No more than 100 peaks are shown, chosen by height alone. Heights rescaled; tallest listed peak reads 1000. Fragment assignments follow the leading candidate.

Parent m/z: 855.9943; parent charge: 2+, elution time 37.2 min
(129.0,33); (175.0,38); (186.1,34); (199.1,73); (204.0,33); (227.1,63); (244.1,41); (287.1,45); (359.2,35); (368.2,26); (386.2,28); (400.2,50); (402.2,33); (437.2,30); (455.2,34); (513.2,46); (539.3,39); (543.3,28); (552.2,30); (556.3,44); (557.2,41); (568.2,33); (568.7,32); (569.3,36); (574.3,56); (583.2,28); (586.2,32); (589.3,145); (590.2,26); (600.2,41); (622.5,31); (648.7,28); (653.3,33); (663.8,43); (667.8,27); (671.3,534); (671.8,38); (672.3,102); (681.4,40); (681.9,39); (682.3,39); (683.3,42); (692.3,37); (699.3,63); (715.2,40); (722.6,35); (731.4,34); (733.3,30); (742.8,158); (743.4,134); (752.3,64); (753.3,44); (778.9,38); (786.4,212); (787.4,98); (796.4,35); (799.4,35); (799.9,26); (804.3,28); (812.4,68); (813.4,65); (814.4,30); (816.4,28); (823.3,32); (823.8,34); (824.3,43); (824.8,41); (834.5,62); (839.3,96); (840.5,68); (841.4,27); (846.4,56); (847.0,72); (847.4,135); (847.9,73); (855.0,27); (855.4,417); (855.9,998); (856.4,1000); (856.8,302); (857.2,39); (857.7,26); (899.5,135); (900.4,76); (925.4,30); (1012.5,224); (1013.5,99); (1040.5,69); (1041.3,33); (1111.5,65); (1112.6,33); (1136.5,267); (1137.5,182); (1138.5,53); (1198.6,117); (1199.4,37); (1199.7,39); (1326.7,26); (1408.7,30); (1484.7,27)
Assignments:
244.1,y2 +PK
400.2,y3 +R
574.3,y5 +SS
671.3,y6 +P
786.4,y7 +D
899.5,y8 +I
1012.5,y9 +L
1111.5,y10 +V
1198.6,y11 +S
1326.7,y12 +Q
663.8,y12^2+
692.3,y13^2+ +G
1484.7,y14 +T
742.8,y14^2+
799.4,y15^2+ +I
227.1,b2 +II
513.2,b5 +TGQ
600.2,b6 +S
699.3,b7 +V
812.4,b8 +L
925.4,b9 +I
1040.5,b10 +D
129.0,y1-H2O
653.3,y6-H2O
583.2,b6-NH3
681.4,b7-H2O
199.1,a2
847.0,parent-H2O^2+
847.9,parent-NH3^2+
787.4,y7 isotope
900.4,y8 isotope
1013.5,y9 isotope
1041.3,b10 isotope
1112.6,y10 isotope
Top hit: IITGQSVLIDPSSRPK, high
PTMs: none
Theoretical neutral mass: 1709.9676 Da
Share of listed intensity explained: 33%
Backbone bonds with an ion: 13 of 15
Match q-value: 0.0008
Precursor neutral mass: 1709.974 Da
Stretches of unproven order: P15-K16

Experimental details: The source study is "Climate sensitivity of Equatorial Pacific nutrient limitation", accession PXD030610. Conditions of this sample: organism: marine plankton community; material: filtered near-surface seawater particles. Digest: trypsin. Measurements were performed with Orbitrap Fusion as the instrument. Expect fragment mass errors of up to 0.5 m/z.